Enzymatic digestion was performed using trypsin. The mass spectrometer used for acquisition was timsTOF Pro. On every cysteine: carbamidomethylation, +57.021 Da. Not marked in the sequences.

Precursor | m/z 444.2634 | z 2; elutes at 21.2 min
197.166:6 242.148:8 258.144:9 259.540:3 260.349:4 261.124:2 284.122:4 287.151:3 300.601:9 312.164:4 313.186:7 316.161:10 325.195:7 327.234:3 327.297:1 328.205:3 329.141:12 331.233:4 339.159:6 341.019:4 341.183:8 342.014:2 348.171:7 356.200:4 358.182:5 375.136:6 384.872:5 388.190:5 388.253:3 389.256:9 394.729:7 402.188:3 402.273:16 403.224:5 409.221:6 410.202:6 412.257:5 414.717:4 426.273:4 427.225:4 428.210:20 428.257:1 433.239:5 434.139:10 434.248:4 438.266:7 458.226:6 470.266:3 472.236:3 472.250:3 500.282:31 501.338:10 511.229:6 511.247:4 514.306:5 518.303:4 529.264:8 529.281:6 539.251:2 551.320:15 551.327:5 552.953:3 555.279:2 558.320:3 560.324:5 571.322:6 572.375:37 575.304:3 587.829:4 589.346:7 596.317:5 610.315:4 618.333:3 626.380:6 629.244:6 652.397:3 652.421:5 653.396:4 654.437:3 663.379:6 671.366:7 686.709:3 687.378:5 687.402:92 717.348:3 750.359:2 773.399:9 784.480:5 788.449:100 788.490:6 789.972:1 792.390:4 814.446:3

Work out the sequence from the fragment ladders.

For precursor m/z 444.2634 and charge 2+: neutral mass 886.512 Da.

y series, read from the C-terminus, starting from water plus a proton (19.018):
y 331.233: +312.215 = perhaps R + R
y 402.273: +71.040 = A
y 501.338: +99.065 = V
y 572.375: +71.037 = A
y 687.402: +115.027 = D
y 788.449: +101.047 = T
From the final y ion to the full peptide (MH+): 99.07 = V

The steps fix VTDAVA<gap 312.215>, where a mass stands for residues that they leave open.

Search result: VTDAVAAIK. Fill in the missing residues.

312.215: AIK, 312.216 by calculation
Calculated mass 886.512 Da; observed 886.512 Da.

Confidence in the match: confident, 99%
Annotated peaks:
ion	m/z
internal AVA	242.148
internal AVAA	313.186
y3	331.233
y8^2	394.729
y4	402.273
y5	501.338
y6	572.375
b7-H2O	610.315
y7	687.402
y8	788.449